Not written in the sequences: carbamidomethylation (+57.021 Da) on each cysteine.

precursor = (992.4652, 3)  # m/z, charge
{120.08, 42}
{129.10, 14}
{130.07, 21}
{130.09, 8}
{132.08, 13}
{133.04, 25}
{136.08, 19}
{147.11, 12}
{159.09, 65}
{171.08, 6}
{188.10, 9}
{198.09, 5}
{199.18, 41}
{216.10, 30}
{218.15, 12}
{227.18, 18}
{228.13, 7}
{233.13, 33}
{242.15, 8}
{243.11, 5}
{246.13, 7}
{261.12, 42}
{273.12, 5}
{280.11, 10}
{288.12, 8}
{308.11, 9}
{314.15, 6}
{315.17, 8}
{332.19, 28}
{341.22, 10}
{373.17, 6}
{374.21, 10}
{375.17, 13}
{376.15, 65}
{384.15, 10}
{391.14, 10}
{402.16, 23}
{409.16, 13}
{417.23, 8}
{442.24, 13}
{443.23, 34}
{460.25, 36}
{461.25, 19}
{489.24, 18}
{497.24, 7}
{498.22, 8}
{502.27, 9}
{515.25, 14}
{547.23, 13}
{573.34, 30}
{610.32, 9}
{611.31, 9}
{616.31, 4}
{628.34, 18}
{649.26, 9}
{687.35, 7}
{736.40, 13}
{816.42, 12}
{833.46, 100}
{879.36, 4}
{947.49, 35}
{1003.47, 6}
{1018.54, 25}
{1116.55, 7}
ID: IINTGEPYDICFTCSWANPYIQNAK (prob. 0.99)
Modifications: only the fixed ones | Elemental formula: C133H195N33O41S2 | Calculated monoisotopic mass: 2974.3630 Da | Mass error: +3.6 ppm | Bonds covered: 14 of 24 | Measured neutral mass: 2974.374 Da | Residues whose order the peaks leave open: T4-E6, P7-D9, C11-W16
Ions assigned:
m/z 120.08: imm. F
m/z 129.10: y1-H2O
m/z 130.09: y1-NH3
m/z 133.04: imm. C(cam)
m/z 136.08: imm. Y
m/z 147.11: y1
m/z 159.09: imm. W
m/z 188.10: NT-CO internal
m/z 198.09: NT-H2O internal
m/z 199.18: a2
m/z 216.10: NT internal
m/z 218.15: y2
m/z 227.18: b2
m/z 228.13: IN internal
m/z 233.13: PY-CO internal
m/z 242.15: IQ internal
m/z 243.11: QN internal
m/z 261.12: PY internal
m/z 273.12: NTG internal
m/z 280.11: CF-CO internal
m/z 288.12: TGE internal
m/z 308.11: CF internal
m/z 314.15: QNA internal
m/z 315.17: y3-NH3
m/z 332.19: y3
m/z 341.22: b3
m/z 374.21: PYI internal
m/z 375.17: NPY internal
m/z 376.15: PYD internal
m/z 391.14: CFT-H2O internal
m/z 402.16: NTGE internal
m/z 409.16: CFT internal
m/z 417.23: y7++
m/z 442.24: y4-H2O
m/z 443.23: y4-NH3
m/z 460.25: y4
m/z 489.24: PYDI internal
m/z 502.27: PYIQ internal
m/z 573.34: y5
m/z 610.32: b6-H2O
m/z 611.31: b6-NH3
m/z 616.31: PYIQN internal
m/z 628.34: b6
m/z 649.26: PYDIC internal
m/z 687.35: PYIQNA internal
m/z 736.40: y6
m/z 816.42: y7-NH3
m/z 833.46: y7
m/z 947.49: y8
m/z 1003.47: b9
m/z 1018.54: y9
m/z 1116.55: b10

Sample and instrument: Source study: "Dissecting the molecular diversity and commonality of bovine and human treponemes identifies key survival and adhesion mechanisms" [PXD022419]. Experimental condition: material: cell pellet. Proteolytic enzyme: trypsin. The spectra were recorded on Q Exactive.